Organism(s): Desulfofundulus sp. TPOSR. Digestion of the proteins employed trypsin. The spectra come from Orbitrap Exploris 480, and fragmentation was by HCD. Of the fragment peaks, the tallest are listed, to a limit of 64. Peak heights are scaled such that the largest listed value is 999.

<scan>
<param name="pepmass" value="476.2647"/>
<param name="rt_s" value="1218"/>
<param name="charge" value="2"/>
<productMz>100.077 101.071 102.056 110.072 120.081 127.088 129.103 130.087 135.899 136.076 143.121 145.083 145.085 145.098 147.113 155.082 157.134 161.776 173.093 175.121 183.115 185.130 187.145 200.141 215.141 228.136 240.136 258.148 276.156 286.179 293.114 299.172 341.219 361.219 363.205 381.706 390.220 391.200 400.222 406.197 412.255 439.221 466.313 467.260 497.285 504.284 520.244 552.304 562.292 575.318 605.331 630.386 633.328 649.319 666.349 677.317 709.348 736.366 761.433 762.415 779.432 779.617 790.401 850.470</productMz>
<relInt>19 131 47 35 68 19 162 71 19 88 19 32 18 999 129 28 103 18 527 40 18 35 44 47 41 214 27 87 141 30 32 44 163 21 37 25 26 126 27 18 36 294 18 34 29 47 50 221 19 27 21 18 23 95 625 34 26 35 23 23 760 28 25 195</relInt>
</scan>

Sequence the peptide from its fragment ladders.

Taking the precursor at m/z 476.2647 with its charge of 2+, we get a neutral mass of 950.515 Da.

Here is the y series, read from the C-terminus and starting from water plus a proton (19.018):
y1 147.113: +128.095 = K
y2 276.156: +129.043 = E
y3 439.221: +163.065 = Y
y4 552.304: +113.083 = L/I
y5 666.349: +114.045 = N
y6 779.432: +113.083 = L/I
y7 850.470: +71.038 = A
What remains between the final y ion and the whole peptide (MH+)? 101.05 = T

b series read N-terminus first; origin at a proton (1.007):
b2 173.093: +172.086 = a gap that may be A + T (this step gives no order)
b3 286.179: +113.086 = L/I
b4 400.222: +114.043 = N

Result: TAINLYEK, 950.507 Da (calculated). Telling L from I takes more than these masses.

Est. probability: 99%
Fragment annotation: 147.113 y1, 276.156 y2, 439.221 y3, 552.304 y4, 666.349 y5, 779.432 y6, 390.220 y6²⁺, 850.470 y7, 173.093 b2, 286.179 b3, 400.222 b4, 129.103 y1-H2O, 130.087 y1-NH3, 258.148 y2-H2O, 649.319 y5-NH3, 381.706 y6-NH3²⁺, 155.082 b2-H2O, 145.098 a2, 467.260 p-H2O²⁺, 157.134 internal AI-CO, 185.130 internal AI, 200.141 internal IN-CO, 228.136 internal IN, 293.114 internal YE, 299.172 internal AIN, 341.219 internal INL, 391.200 internal NLY, 406.197 internal LYE, 412.255 internal AINL, 504.284 internal INLY, 520.244 internal NLYE, 102.056 Imm-E, 136.076 Imm-Y